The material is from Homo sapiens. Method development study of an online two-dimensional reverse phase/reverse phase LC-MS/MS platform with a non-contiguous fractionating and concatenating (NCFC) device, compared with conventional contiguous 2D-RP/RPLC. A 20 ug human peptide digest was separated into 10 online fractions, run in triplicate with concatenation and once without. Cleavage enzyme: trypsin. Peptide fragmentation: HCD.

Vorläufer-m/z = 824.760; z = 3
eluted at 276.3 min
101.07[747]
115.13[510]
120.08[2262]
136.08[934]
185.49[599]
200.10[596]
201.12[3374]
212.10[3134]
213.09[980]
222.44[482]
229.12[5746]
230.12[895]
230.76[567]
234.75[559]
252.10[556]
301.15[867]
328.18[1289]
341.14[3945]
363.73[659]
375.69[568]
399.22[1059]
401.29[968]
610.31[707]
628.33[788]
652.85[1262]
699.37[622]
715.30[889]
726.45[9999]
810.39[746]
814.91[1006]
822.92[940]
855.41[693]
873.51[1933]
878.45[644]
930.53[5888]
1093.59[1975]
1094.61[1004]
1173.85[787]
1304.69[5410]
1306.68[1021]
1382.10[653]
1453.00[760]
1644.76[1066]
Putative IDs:
- DLVAQTAQPDQPNYGFPLDLLR with an M+1 precursor - highly likely
Elemental formula: C111H171N29O35
Theoretical neutral mass: 2470.2492 Da
Share of listed intensity explained: 82%
Bond coverage: 12 of 21
Neutral mass: 2471.258 Da (M+1 peak)
Residues whose order the peaks leave open: D1-L2, Q5-T6, P9-Q11, P12-N13, P17-D19, L20-R22
Fragment matches: 401.29 -> y3, 726.45 -> y6, 363.73 -> y6^2, 873.51 -> y7, 930.53 -> y8, 1093.59 -> y9, 1304.69 -> y11, 652.85 -> y11^2, 822.92 -> y14^2, 229.12 -> b2, 328.18 -> b3, 399.22 -> b4, 628.33 -> b6, 699.37 -> b7, 878.45 -> y15-NH3^2, 810.39 -> b8-NH3, 201.12 -> a2, 200.10 -> internal AQ, 212.10 -> internal PN, 213.09 -> internal PD, 301.15 -> internal AQT, 341.14 -> internal QPD, 715.30 -> internal PDQPNY, 101.07 -> immonium Q, 120.08 -> immonium F, 136.08 -> immonium Y